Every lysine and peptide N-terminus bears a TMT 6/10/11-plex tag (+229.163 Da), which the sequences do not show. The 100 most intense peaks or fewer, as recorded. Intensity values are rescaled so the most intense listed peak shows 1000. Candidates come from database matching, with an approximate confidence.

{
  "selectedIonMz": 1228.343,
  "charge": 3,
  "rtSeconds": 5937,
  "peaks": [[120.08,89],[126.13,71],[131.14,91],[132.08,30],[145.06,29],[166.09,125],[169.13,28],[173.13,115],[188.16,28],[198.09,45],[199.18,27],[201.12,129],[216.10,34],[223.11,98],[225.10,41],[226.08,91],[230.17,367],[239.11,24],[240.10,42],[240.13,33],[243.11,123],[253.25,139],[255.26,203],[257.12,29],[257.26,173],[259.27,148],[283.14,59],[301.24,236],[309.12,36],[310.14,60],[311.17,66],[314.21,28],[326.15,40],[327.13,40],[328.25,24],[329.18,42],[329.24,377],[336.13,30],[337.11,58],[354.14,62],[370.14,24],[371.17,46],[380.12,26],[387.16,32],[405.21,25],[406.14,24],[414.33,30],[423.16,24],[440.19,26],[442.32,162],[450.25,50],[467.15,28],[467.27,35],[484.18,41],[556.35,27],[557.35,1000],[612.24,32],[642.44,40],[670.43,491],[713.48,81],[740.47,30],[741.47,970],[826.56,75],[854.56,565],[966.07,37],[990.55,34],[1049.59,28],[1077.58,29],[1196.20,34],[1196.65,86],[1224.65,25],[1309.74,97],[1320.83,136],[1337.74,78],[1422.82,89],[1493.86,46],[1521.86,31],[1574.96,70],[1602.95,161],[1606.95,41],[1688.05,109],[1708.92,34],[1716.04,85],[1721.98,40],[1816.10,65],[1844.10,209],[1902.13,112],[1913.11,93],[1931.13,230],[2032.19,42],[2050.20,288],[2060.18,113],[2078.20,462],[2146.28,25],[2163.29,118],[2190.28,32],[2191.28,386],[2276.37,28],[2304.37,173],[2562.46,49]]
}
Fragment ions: 166.09 y(1) +F; 223.11 y(2) +G; 310.14 y(3) +S; 329.24 b(1) +V; 442.32 b(2) +L; 557.35 b(3) +D; 670.43 b(4) +L; 741.47 b(5) +A; 854.56 b(6) +I; 1320.83 b(10); 1602.95 b(13) +PGQ; 1716.04 b(14) +I; 1844.10 b(15) +Q; 1931.13 b(16) +S; 966.07 b(16)^2; 2078.20 b(17) +F; 2191.28 b(18) +L; 2304.37 b(19) +L; 1196.20 b(20)^2 +S; 2562.46 b(22) +GN; 405.21 y(4)-H2O; 1913.11 b(16)-H2O; 2060.18 b(17)-H2O; 301.24 a(1); 414.33 a(2); 642.44 a(4); 713.48 a(5); 826.56 a(6); 1574.96 a(13); 1688.05 a(14); 1816.10 a(15); 2050.20 a(17); 2163.29 a(18); 2276.37 a(19); 145.06 internal SG; 173.13 internal LS-CO; 198.09 internal QS-H2O; 201.12 internal LS; 216.10 internal QS; 243.11 internal NQ; 257.12 internal QQ; 283.14 internal PGQ; 311.17 internal PVN; 314.21 internal LLS; 329.18 internal IQS; 371.17 internal QNQ; 387.16 internal SGNQ; 467.27 internal PVNR; 120.08 imm F; 230.17 cleaved tag; 126.13 reporter; 131.14 reporter
Peptide call: VLDLAIPVNRPGQIQSFLLSGNQNQQSILSGF
Assignment confidence: 50%
Not ruled out: VLDLAIPVNRPGQLQSFLLSGNQNQQSILSGF (50%)

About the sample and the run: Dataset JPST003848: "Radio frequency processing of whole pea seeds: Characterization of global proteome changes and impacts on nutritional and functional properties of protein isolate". The sample comes from Lathyrus oleraceus subsp. oleraceus. Conditions of this sample: material: seed protein isolate. The sample was digested using trypsin. What were the spectra measured on? Q Exactive.